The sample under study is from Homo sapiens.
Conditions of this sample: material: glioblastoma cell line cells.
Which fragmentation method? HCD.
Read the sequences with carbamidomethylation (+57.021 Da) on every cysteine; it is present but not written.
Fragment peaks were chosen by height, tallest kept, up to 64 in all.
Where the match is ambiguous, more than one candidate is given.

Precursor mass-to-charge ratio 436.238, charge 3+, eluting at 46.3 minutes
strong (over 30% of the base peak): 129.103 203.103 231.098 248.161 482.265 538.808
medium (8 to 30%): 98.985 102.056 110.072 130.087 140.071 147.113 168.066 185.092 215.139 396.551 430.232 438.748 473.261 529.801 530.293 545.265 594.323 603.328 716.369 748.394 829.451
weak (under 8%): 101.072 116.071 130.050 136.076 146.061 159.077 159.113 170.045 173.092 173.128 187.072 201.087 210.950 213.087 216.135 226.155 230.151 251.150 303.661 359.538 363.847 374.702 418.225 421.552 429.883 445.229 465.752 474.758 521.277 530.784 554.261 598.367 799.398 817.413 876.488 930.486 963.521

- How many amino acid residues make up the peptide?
  12 residues.

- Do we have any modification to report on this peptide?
  Nope.

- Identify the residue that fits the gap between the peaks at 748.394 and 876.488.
  The step is 128.094; lysine (K) has residue mass 128.095 and matches it.

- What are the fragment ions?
  538.808,y10(2+)
203.103,a2
482.265,y9(2+)
129.103,y1-18
231.098,b2
248.161,y2
603.328,y11(2+)
147.113,y1
473.261,y9-18(2+)
530.293,y10-17(2+)
529.801,y10-18(2+)
130.087,y1-17
748.394,y7
594.323,y11-18(2+)
438.748,y8(2+)
430.232,precursor-18(3+)
102.056,imm. E
963.521,y9
230.151,y2-18
213.087,b2-18
359.538,y10(3+)
216.135,SK internal
465.752,b9(2+)
876.488,y8
159.077,GE-28 internal
116.071,y2-17(2+)
374.702,y7(2+)
187.072,GE internal

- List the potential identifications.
  TEISKTRGGETK - 99%